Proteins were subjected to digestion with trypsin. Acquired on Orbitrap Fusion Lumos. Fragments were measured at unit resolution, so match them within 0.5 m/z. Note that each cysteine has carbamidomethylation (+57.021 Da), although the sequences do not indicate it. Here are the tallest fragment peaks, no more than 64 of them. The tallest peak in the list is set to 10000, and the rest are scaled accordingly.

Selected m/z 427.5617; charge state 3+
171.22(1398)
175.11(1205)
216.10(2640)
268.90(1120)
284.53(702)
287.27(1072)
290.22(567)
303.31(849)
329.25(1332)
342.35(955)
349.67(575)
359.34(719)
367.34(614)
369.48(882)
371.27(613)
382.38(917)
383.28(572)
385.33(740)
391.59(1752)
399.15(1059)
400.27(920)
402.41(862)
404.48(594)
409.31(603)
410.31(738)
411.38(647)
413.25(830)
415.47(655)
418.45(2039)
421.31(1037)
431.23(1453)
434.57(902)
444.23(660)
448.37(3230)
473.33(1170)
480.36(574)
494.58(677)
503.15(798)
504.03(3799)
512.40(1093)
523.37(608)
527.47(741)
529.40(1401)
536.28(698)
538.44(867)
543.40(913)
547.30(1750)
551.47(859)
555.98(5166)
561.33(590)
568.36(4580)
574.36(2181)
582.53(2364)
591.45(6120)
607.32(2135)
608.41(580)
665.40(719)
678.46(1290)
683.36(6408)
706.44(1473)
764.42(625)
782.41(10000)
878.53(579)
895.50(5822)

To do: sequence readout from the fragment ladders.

Precursor m/z = 427.5617, charge = 3+, neutral mass = 1279.663 Da.

y-ion ladder, read starting at the C-terminus, from H2O plus a proton (19.018):
y1 175.11: +156.09 = R
y2 303.31: +128.20 = K/Q
y3 431.23: +127.92 = K/Q
y4 568.36: +137.13 = H
y5 683.36: +115.00 = D
y6 782.41: +99.05 = V
y7 895.50: +113.09 = L/I
Going from the last y ion to the whole peptide (MH+): 385.17 = a gap that this step does not resolve

Reading, N- to C-terminus: [gap 385.17]LVDH(K/Q)(K/Q)R (unresolved stretches are given as masses). I and L are not distinguished.

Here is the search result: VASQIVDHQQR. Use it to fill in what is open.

Gap 385.17 -> VASQ (385.196)
Its calculated mass is 1279.663 Da, and the precursor gives 1279.663.

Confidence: confident
Fragment assignments:
y6 782.41
y5 683.36
y10^2 591.45
y7 895.50
y9^2 555.98
y4 568.36
y7^2 448.37
y3^2 216.10
y6^2 391.59
y3 431.23
b2 171.22
y1 175.11
y8^2 512.40
y5^2 342.35
y2 303.31
y3-H2O 413.25
y6-H2O 764.42